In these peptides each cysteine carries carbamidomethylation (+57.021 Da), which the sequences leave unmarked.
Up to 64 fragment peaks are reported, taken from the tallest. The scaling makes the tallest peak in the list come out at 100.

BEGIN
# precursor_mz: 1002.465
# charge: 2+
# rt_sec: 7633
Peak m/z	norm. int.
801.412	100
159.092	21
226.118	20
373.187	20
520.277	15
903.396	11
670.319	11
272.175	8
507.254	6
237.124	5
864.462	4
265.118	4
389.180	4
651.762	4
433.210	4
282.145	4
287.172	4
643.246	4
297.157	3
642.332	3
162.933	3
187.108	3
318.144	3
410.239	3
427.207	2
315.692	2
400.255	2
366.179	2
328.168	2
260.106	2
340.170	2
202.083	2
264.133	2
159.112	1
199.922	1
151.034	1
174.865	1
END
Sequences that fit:
* TYIMNSCVYAPPSPQYL - 0.50
Precursor neutral mass: 2002.915 Da
Fragment ions: 520.277 (y4), 801.412 (y7), 265.118 (b2), 237.124 (a2), 202.083 (int. NS), 226.118 (int. PQ), 260.106 (int. CV), 264.133 (int. PPS-H2O), 282.145 (int. PPS), 389.180 (int. PQY), 507.254 (int. PPSPQ), 670.319 (int. PPSPQY)

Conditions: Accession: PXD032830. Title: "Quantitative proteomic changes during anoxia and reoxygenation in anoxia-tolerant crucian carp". Recorded for this sample: organism: Carassius carassius. The peptides result from digestion with trypsin. Mass spectrometer used: Q Exactive.